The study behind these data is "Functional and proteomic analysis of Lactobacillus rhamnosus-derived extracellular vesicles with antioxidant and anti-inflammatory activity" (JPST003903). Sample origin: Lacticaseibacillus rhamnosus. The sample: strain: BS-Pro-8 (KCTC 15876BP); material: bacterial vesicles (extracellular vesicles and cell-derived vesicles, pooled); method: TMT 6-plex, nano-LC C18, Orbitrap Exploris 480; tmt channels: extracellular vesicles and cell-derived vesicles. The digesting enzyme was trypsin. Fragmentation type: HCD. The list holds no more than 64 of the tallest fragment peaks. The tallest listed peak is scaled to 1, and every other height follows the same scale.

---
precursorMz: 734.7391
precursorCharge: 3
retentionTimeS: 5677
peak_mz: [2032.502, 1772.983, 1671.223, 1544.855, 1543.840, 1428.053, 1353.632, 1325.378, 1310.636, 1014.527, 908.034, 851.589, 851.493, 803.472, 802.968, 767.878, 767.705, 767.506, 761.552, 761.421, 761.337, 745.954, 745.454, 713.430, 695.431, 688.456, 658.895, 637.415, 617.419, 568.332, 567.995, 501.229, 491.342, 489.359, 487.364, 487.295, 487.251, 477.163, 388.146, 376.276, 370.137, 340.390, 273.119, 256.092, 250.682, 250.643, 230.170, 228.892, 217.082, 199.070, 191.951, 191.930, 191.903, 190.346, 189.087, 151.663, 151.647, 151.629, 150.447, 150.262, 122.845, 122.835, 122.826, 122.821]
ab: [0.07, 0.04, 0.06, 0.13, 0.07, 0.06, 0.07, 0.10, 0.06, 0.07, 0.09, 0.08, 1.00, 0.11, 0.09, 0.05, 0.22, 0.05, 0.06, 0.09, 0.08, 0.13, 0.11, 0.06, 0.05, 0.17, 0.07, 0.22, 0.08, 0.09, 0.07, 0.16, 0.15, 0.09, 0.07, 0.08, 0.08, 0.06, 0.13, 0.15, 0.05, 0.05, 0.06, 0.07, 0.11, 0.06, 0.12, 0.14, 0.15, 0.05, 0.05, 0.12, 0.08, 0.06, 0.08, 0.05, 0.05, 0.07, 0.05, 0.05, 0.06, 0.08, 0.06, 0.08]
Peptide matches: {"DTGNLPDTDK[TMT6plex]LDAQIK[TMT6plex]": "99%"}
Formula: C89[13C]8H162N22[15N]2O33; Calculated monoisotopic mass: 2201.1945 Da; Mass error: +0.4 ppm; Explained intensity: 48%; Bond coverage: 10 of 15; Precursor neutral mass: 2201.195 Da; Order not fixed by the main ion series: D1-T2, G3-N4, T8-D9, K10-D12
Peak labels: 189.09 a2 | 199.07 b2-H2O | 217.08 b2 | 230.17 cleaved tag | 256.09 b3-H2O | 273.12 internal-TGN | 370.14 b4-H2O | 376.28 y1 | 388.15 b4 | 489.36 y2 | 501.23 b5 | 617.42 y3 | 637.42 y7^2 | 688.46 y4 | 745.45 y9^2 | 745.95 y9^2+i | 802.97 y10^2 | 803.47 y10^2+i | 851.49 y11^2 | 908.03 y12^2